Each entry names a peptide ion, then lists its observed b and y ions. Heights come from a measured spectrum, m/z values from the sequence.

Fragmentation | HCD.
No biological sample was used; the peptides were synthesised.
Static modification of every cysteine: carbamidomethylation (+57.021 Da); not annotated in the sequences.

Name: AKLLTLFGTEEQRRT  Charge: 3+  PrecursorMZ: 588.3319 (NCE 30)
120.066=1% "y1", 200.139=20% "b2", 276.167=1% "y2", 280.667=1% "y4^2+", 313.223=10% "b3"
345.188=1% "y5^2+", 409.709=1% "y6^2+", 426.307=3% "b4", 460.233=1% "y7^2+", 488.744=3% "y8^2+"
527.355=1% "b5", 560.326=1% "y4", 562.278=9% "y9^2+", 618.820=14% "y10^2+", 640.439=1% "b6"
666.364=1% "b12^2+", 669.344=44% "y11^2+", 689.369=1% "y5", 725.886=61% "y12^2+", 782.428=100% "y13^2+"
846.476=1% "y14^2+"

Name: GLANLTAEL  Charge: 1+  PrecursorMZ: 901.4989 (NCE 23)
171.113=1% "b2", 242.150=2% "b3", 261.145=3% "y2", 332.182=1% "y3", 356.193=11% "b4"
433.229=10% "y4", 469.277=56% "b5", 546.313=13% "y5", 570.325=51% "b6", 641.362=69% "b7"
660.356=14% "y6", 731.393=11% "y7", 770.404=100% "b8"

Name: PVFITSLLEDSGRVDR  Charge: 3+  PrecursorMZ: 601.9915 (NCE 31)
175.119=9% "y1", 197.128=34% "b2", 290.146=1% "y2", 344.197=18% "b3", 345.188=9% "y6^2+"
389.214=1% "y3", 402.702=2% "y7^2+", 457.281=3% "b4", 467.223=1% "y8^2+", 523.765=3% "y9^2+"
545.315=1% "y4", 558.329=1% "b5", 580.307=3% "y10^2+", 602.337=19% "y5", 623.823=13% "y11^2+"
645.361=1% "b6", 674.347=41% "y12^2+", 689.369=3% "y6", 730.889=28% "y13^2+", 804.423=100% "y14^2+"
815.428=1% "b15^2+", 853.957=18% "y15^2+", 933.438=1% "y8", 1046.522=1% "y9"

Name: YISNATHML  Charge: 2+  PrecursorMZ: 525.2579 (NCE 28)
132.102=12% "y1", 263.142=3% "y2", 277.155=16% "b2", 400.201=13% "y3", 501.249=7% "y4"
572.286=7% "y5", 686.329=6% "y6", 773.361=100% "y7", 886.445=6% "y8"

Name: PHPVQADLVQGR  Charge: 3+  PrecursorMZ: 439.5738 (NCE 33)
175.119=30% "y1", 230.137=8% "y4^2+", 232.140=22% "y2", 235.119=69% "b2", 280.153=21% "b5^2+"
360.199=100% "y3", 373.185=17% "b7^2+", 431.240=37% "b4", 459.267=81% "y4", 559.299=22% "b5"
572.352=34% "y5", 687.378=24% "y6", 745.363=43% "b7", 758.416=22% "y7", 858.447=11% "b8"

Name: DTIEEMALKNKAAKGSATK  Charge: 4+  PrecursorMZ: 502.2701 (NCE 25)
147.113=3% "y1", 217.082=19% "b2", 330.166=1% "b3", 367.214=1% "y8^2+", 429.930=1% "y13^3+"
463.251=2% "y5", 473.610=3% "y14^3+", 488.283=1% "y10^2+", 516.624=8% "y15^3+", 552.330=2% "y11^2+"
559.638=59% "y16^3+", 563.294=1% "b16^3+", 597.333=100% "y17^3+", 631.015=2% "y18^3+", 644.391=2% "y13^2+"
709.911=2% "y14^2+", 733.420=1% "y8", 774.432=4% "y15^2+", 838.954=2% "y16^2+"

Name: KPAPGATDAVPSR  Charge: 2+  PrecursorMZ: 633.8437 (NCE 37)
175.119=17% "y1", 226.155=13% "b2", 262.151=23% "y2", 297.192=23% "b3", 359.204=24% "y3"
458.272=8% "y4", 485.751=47% "y10^2+", 521.270=6% "y11^2+", 529.309=46% "y5", 644.336=10% "y6"
738.378=3% "b8", 745.384=15% "y7", 816.421=12% "y8", 873.442=28% "y9", 908.484=4% "b10"
970.495=100% "y10", 1041.532=36% "y11", 1138.585=36% "y12"

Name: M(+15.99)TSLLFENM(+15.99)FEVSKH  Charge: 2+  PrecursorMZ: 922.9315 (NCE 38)
156.077=70% "y1", 249.090=100% "b2", 336.122=20% "b3", 371.204=22% "y3", 449.206=9% "b4"
470.272=15% "y4", 562.291=2% "b5", 599.315=7% "y5", 746.383=7% "y6", 1007.461=3% "y8"
1136.504=4% "y9", 1283.573=3% "y10", 1396.657=2% "y11"

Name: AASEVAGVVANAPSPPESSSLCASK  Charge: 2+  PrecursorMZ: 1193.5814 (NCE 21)
147.113=2% "y1", 230.114=1% "b3", 234.145=9% "y2", 305.182=9% "y3", 359.156=2% "b4"
458.225=7% "b5", 465.213=14% "y4", 529.262=10% "b6", 578.297=3% "y5", 586.283=10% "b7"
665.329=5% "y6", 685.352=43% "b8", 752.361=5% "y7", 784.420=36% "b9", 839.393=7% "y8"
851.409=1% "y17^2+", 855.457=22% "b10", 900.943=1% "y18^2+", 929.454=4% "y19^2+", 964.973=7% "y20^2+"
969.500=19% "b11", 1014.507=3% "y21^2+", 1040.537=94% "b12", 1065.488=3% "y10", 1079.028=1% "y22^2+"
1122.544=1% "y23^2+", 1137.590=2% "b13", 1162.541=48% "y11", 1224.622=20% "b14", 1249.573=3% "y12"
1346.626=100% "y13", 1417.663=24% "y14", 1531.706=19% "y15", 1547.770=2% "b17", 1602.743=24% "y16"
1634.802=2% "b18", 1701.811=17% "y17", 1721.834=1% "b19", 1800.880=1% "y18", 1808.866=1% "b20"
1857.901=5% "y19", 1921.950=2% "b21", 1928.938=3% "y20"

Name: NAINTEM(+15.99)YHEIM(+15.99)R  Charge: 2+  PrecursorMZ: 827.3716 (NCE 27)
175.119=21% "y1", 186.087=100% "b2", 299.171=98% "b3", 322.154=21% "y2", 413.214=18% "b4"
435.238=29% "y3", 506.223=3% "y7^2+", 514.262=11% "b5", 564.281=42% "y4", 570.744=4% "y8^2+"
621.268=24% "y9^2+", 643.305=9% "b6", 678.290=84% "y10^2+", 701.340=44% "y5", 734.832=90% "y11^2+"
740.316=6% "b12^2+", 770.350=27% "y12^2+", 790.340=3% "b7", 864.403=32% "y6", 953.403=5% "b8"
1011.439=32% "y7", 1090.462=15% "b9", 1140.481=27% "y8", 1219.505=17% "b10", 1241.529=35% "y9"
1332.589=9% "b11", 1355.572=82% "y10", 1468.656=9% "y11", 1479.624=5% "b12"

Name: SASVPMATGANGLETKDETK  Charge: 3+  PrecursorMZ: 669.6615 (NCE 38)
147.113=46% "y1", 159.076=100% "b2", 246.108=95% "b3", 248.160=35% "y2", 345.177=10% "b4"
377.203=9% "y3", 492.230=28% "y4", 620.325=23% "y5", 631.815=15% "y12^2+", 682.339=11% "y13^2+"
717.857=14% "y14^2+", 721.373=38% "y6", 831.904=33% "y16^2+", 850.415=42% "y7", 963.499=14% "y8"
1020.521=41% "y9", 1134.564=26% "y10", 1205.601=18% "y11", 1262.622=24% "y12", 1363.670=19% "y13"
1434.707=13% "y14"

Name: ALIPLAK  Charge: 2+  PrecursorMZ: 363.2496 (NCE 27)
147.113=6% "y1", 185.128=52% "b2", 214.647=6% "y4^2+", 218.150=34% "y2", 271.189=4% "y5^2+"
298.213=4% "b3", 331.234=10% "y3", 395.265=6% "b4", 428.287=100% "y4", 541.371=55% "y5"
654.455=4% "y6"